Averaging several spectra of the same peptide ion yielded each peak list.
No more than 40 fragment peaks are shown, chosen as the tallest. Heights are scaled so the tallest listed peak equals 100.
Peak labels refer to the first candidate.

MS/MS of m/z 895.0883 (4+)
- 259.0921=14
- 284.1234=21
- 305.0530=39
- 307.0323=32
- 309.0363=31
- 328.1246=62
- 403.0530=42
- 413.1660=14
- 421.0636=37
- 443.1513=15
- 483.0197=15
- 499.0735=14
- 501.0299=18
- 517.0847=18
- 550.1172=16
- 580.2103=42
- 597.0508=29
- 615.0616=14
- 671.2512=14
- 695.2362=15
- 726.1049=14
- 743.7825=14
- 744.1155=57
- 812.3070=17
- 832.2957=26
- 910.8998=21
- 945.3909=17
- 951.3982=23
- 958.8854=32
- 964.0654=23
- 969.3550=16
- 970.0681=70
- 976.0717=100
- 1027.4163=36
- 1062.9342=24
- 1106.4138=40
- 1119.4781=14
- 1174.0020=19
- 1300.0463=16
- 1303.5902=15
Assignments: b12 = 1303.5902 | b17(2+) = 910.8998 | b21(2+) = 1174.0020 | b23(2+) = 1300.0463 | b26(3+) = 970.0681 | b3-H2O = 284.1234 | b4-H2O = 413.1660 | b6-H2O = 671.2512
Call: EATEEELAHGHVHGAHDHHHDHDHDGC[+57.0215]C[+57.0215]GGH[+79.9663]
Reliability: about even, 60%

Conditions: Sample from Escherichia coli. The experiment used HCD for fragmentation.